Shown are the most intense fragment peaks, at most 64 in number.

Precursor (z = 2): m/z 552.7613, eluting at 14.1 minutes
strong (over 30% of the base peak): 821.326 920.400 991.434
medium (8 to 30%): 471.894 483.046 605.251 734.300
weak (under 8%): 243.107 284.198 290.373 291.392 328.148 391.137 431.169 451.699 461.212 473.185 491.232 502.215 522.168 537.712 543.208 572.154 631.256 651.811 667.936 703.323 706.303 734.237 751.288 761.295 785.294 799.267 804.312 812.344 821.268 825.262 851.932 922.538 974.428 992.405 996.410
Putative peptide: IAVSEDDAER, confident, 99%
Modifications: none
Calculated mass: 1103.5095 Da
Error: -1.3 ppm
Explained intensity: 61%
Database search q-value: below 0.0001
From protein: Aspartyl/glutamyl-tRNA(Asn/Gln) amidotransferase subunit C (gatC, Q577Z4)
Residues: 17-26
Order not shown by the fragments: D6-R10
Explained peaks:
284.198 b3
451.699 y8-H2O^2
605.251 y5
734.300 y6
804.312 y7-NH3
821.326 y7
920.400 y8
991.434 y9

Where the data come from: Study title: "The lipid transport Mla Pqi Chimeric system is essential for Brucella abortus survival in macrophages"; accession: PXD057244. The biological material was derived from Brucella abortus. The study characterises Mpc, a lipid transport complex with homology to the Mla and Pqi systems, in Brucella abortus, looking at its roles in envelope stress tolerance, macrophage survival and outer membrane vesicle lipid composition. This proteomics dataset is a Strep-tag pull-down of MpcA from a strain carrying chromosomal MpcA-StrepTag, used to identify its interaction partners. Conditions of this sample: material: cell lysate; extract: Strep-tag affinity pull-down of MpcA (MagStrep XT beads). The protein sample was treated with trypsin for digestion. Acquisition instrument: timsTOF Pro.